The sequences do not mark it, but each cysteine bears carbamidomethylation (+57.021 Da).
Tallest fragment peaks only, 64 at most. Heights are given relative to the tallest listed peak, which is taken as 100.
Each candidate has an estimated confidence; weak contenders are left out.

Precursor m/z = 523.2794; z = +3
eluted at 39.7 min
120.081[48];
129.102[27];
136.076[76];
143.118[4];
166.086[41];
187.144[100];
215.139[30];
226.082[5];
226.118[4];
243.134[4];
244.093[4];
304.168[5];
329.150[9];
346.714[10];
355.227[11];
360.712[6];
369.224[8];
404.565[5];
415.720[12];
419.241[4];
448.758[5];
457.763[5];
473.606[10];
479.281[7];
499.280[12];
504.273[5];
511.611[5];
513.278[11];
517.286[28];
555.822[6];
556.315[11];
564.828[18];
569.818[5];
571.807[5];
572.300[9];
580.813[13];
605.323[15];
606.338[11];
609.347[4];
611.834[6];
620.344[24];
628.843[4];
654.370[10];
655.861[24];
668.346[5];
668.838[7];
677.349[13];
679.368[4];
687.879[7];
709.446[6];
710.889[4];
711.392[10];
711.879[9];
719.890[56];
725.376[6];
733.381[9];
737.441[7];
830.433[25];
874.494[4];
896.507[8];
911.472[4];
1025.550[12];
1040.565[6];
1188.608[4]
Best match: TLENAKARLNQYF
Assignment confidence: 90%
Theoretical neutral mass: 1566.8154 Da | Explained intensity: 45% | Cleavages seen: 5 of 12 | Observed mass: 1566.816 Da
Matched peaks: 120.081 is immonium F, 136.076 is immonium Y, 166.086 is y(1), 187.144 is a(2), 215.139 is b(2), 226.082 is internal EN-H2O, 243.134 is internal LE, 244.093 is internal EN, 329.150 is y(2), 556.315 is b(10)²⁺, 611.834 is b(11)-NH3²⁺, 620.344 is b(11)²⁺, 668.346 is y(11)-H2O²⁺, 668.838 is y(11)-NH3²⁺, 677.349 is y(11)²⁺, 725.376 is y(12)-NH3²⁺, 911.472 is y(7)

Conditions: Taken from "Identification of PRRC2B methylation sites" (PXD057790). The sample was prepared from Homo sapiens. Anti-HA immunoprecipitation from HEK 293T cells; S-trap digestion with chymotrypsin, reduction and alkylation, Oasis HLB cleanup; nanoAcquity nanoLC on Q Exactive Plus, DDA Top10; Proteome Discoverer search for arginine methylation. Sample details: strain: HEK 293T; extract: chymotrypsin digest. Proteins were cut into peptides with chymotrypsin. Dissociation method: HCD.